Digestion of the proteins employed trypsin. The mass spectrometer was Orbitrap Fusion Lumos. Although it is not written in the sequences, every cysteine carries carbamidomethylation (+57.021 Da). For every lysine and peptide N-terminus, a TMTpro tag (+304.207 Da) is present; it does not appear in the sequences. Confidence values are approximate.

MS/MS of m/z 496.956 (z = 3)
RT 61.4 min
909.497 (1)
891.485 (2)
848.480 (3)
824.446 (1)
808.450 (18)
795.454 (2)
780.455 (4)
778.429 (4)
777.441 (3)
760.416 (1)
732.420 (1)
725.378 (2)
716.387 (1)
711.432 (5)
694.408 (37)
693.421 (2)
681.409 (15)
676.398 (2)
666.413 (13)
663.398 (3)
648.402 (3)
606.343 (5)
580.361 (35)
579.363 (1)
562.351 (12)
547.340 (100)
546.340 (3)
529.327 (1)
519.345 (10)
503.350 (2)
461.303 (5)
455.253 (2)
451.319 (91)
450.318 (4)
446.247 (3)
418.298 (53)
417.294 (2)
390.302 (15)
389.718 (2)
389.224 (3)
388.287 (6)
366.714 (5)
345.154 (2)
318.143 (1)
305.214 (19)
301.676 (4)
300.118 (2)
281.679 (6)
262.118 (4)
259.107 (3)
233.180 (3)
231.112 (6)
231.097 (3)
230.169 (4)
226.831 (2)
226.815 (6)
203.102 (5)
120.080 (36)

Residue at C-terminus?
Lysine, symbol K.

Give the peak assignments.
{"imm(F)": 120.080, "int(TE-CO)": 203.102, "int(TE)": 231.097, "int(FN)": 262.118, "y2-H2O++": 281.679, "cleaved tag": 305.214, "y4-H2O++": 389.224, "y4-NH3++": 389.718, "a1": 390.302, "b1": 418.298, "y1": 451.319, "a2": 519.345, "b2-H2O": 529.327, "b2": 547.340, "y2-H2O": 562.351, "y2": 580.361, "y3-H2O": 663.398, "a3": 666.413, "b3-H2O": 676.398, "y3": 681.409, "b3": 694.408, "y4-H2O": 777.441, "y4-NH3": 778.429, "a4": 780.455, "y4": 795.454, "b4": 808.450, "b5-H2O": 891.485, "b5": 909.497}

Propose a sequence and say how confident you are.
  IEFNTEK [secure, 99%]

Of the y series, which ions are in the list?
y1, y2, y3 and y4.

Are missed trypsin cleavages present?
No site was missed.